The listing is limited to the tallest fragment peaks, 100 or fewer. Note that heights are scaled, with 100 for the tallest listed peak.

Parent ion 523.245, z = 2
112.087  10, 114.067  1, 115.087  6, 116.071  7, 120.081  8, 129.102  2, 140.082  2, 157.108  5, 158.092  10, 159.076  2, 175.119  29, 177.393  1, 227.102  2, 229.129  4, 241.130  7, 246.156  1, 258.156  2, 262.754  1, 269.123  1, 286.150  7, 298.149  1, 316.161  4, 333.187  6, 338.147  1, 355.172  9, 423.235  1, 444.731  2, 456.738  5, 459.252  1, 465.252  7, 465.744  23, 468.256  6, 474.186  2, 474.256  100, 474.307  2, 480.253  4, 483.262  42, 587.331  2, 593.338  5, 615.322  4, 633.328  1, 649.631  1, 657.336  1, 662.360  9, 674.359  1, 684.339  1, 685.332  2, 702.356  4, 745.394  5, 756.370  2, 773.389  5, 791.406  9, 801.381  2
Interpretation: RES(+79.97)LFSAR
Conf.: 0.99
Lower-ranked matches: none in contention
PTMs: phosphorylation on S3
Theoretical neutral mass: 1044.4754 Da
Matched intensity: 64%
Protein: S-geranylgeranyl-glutathione receptor P2RY8 (P2RY8, Q86VZ1)
Location: 322-329
Species: Homo sapiens
Neutral mass: 1044.475 Da
Interpreted peaks:
- y1, 175.119
- y2, 246.156
- y3, 333.187
- y4, 480.253
- y5, 593.338
- b2, 286.150
- y1-H2O, 157.108
- y1-NH3, 158.092
- y2-NH3, 229.129
- y3-NH3, 316.161
- y6-H3PO4, 662.360
- y7-H3PO4, 791.406
- b2-NH3, 269.123
- b3-H3PO4, 355.172
- b4-H3PO4, 468.256
- b5-H3PO4, 615.322
- b6-H3PO4, 702.356
- b7-H3PO4, 773.389
- a2, 258.156
- prec-H3PO4++, 474.256
- int SA, 159.076
- imm R-NH3, 112.087
- imm F, 120.081

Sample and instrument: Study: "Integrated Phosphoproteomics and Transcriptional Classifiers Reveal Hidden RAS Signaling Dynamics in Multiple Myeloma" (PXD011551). Source organism: Homo sapiens. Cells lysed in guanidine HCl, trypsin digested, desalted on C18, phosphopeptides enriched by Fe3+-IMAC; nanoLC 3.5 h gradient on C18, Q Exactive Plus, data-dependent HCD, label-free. Experimental condition: health: multiple myeloma; strain: AMO-1; extract: phosphopeptide enrichment (Fe3+-IMAC). Enzymatic digestion was performed using trypsin. Recorded with HCD fragmentation (instrument: Q Exactive Plus).